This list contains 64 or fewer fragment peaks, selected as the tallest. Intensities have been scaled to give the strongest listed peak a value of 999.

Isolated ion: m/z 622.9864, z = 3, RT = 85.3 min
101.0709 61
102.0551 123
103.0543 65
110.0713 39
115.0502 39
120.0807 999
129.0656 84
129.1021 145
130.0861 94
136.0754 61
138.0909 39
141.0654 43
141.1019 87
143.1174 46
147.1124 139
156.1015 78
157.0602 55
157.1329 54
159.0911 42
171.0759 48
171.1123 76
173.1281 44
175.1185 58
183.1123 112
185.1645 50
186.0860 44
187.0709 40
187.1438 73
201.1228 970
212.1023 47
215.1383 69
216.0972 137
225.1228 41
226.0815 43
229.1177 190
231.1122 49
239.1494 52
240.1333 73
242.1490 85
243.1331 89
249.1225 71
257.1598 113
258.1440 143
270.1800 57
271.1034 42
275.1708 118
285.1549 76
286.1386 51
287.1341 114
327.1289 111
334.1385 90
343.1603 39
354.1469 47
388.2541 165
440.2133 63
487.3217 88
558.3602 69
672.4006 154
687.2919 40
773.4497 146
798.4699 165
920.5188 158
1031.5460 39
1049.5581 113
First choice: DLGGSSSTLEFTNAVIQK
How sure: almost certain
Modified residues: none | Precursor mass error: +0.2 ppm | Matched intensity: 75% | Backbone bonds with an ion: 12 of 17 | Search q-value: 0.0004 | Protein: Isocitrate dehydrogenase [NAD] subunit, mitochondrial (bma-idhb-1, A0A0H5S228) | Residues: 351-368 | Organism: Brugia malayi | Observed mass: 1865.937 Da | Residues whose order the peaks leave open: D1-L2, S5-L9
Labelled peaks:
ion	m/z
y1 +K	147.1124
y2 +Q	275.1708
y2++	138.0909
y3 +I	388.2541
y4 +V	487.3217
y5 +A	558.3602
y6 +N	672.4006
y7 +T	773.4497
y8 +F	920.5188
y9 +E	1049.5581
b2 +DL	229.1177
b3 +G	286.1386
b4 +G	343.1603
y1-H2O	129.1021
y1-NH3	130.0861
y2-H2O	257.1598
y9-H2O	1031.5460
b8-H2O	687.2919
a2	201.1228
a3	258.1440
int(GG)	115.0502
int(LG-CO)	143.1174
int(LG)	171.1123
int(NA)	186.0860
int(TL-CO)	187.1438
int(TL)	215.1383
int(TN)	216.0972
int(LE-H2O)	225.1228
int(FT-H2O)	231.1122
int(IQ)	242.1490
int(LE)	243.1331
int(FT)	249.1225
int(NAV)	285.1549
int(TNA)	287.1341
imm. Q	101.0709
imm. E	102.0551
imm. F	120.0807

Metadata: The sample derives from Brugia malayi. Experimental condition: material: microfilariae; time: microfilariae; treatment: PNGase F deglycosylation in 18O water; extract: total tryptic peptides (no enrichment). enzyme=trypsin. Instrument = Q Exactive; fragmentation = HCD.